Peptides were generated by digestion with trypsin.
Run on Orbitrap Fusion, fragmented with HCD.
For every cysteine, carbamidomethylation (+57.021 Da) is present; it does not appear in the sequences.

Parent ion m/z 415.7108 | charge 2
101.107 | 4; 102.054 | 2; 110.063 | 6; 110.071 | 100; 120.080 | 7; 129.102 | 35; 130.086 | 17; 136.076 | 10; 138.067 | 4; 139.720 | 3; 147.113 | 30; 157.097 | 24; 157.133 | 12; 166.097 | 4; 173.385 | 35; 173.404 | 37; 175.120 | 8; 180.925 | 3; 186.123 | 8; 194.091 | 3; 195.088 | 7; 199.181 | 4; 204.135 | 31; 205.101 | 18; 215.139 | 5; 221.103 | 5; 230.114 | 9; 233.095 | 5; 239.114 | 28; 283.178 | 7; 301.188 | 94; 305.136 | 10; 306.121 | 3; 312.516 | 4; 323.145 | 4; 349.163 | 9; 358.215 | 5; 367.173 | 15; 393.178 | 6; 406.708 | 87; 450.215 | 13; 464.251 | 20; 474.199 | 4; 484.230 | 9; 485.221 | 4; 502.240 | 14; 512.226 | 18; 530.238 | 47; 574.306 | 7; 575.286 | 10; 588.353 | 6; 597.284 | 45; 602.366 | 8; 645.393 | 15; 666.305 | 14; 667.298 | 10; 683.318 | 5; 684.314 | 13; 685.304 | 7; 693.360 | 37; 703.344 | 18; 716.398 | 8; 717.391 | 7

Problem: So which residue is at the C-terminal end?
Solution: Lysine, symbol K.

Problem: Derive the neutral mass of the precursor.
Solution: Applying (m/z − 1.00728) × 2 yields 829.407 Da.

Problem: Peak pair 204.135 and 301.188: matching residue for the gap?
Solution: Peak-to-peak difference 97.053; matches proline (P), residue mass 97.053.

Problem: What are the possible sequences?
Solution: HTQYPGK
Assignment confidence: 99%

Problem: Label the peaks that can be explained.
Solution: 101.107 Imm-K; 110.071 Imm-H; 129.102 y1-H2O; 130.086 y1-NH3; 136.076 Imm-Y; 147.113 y1; 186.123 y2-H2O; 204.135 y2; 221.103 b2-H2O; 230.114 int TQ; 239.114 b2; 283.178 y3-H2O; 301.188 y3; 349.163 b3-H2O; 367.173 b3; 393.178 int TQY; 406.708 prec-H2O 2+; 464.251 y4; 502.240 a4; 512.226 b4-H2O; 530.238 b4; 575.286 y5-NH3; 666.305 b6-H2O; 684.314 b6; 693.360 y6

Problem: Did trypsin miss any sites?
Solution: None present.